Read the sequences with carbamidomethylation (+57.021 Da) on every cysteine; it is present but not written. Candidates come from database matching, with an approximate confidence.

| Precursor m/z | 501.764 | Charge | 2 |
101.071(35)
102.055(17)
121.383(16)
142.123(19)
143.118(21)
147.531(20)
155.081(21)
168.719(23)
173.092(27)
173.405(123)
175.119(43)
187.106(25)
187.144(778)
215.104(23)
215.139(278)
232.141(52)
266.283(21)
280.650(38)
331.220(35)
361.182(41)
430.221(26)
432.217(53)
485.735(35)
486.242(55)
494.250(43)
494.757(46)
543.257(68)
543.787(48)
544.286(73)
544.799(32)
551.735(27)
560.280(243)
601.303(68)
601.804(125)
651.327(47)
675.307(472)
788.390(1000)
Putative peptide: TIIDQAEGR
Conf.: secure
Bond coverage: 7 of 8
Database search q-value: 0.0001
Protein: Heme-binding protein A (hbpA, A0A0D8FTQ9)
Location: 414-422
Species: Ferrimicrobium acidiphilum
Neutral mass: 1001.513 Da
Cleavage: one end was not made by the enzyme
Identified fragments:
101.071(35) = Q immonium
102.055(17) = E immonium
121.383(16) = unknown
142.123(19) = unknown
143.118(21) = unknown
147.531(20) = unknown
155.081(21) = unknown
168.719(23) = unknown
173.092(27) = unknown
173.405(123) = unknown
175.119(43) = y1
187.106(25) = unknown
187.144(778) = a2
215.104(23) = unknown
215.139(278) = b2
232.141(52) = y2
266.283(21) = unknown
280.650(38) = unknown
331.220(35) = unknown
361.182(41) = y3
430.221(26) = unknown
432.217(53) = y4
485.735(35) = unknown
486.242(55) = unknown
494.250(43) = unknown
494.757(46) = unknown
543.257(68) = y5-NH3
543.787(48) = unknown
544.286(73) = unknown
544.799(32) = unknown
551.735(27) = unknown
560.280(243) = y5
601.303(68) = unknown
601.804(125) = unknown
651.327(47) = unknown
675.307(472) = y6
788.390(1000) = y7

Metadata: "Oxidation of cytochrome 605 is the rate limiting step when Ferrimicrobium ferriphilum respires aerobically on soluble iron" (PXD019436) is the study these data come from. Sample organism: Ferrimicrobium acidiphilum DSM 19497. The sample: strain: DSM 19497; material: cells. The sample was digested using trypsin. Note that the data were acquired on Orbitrap Fusion with HCD fragmentation.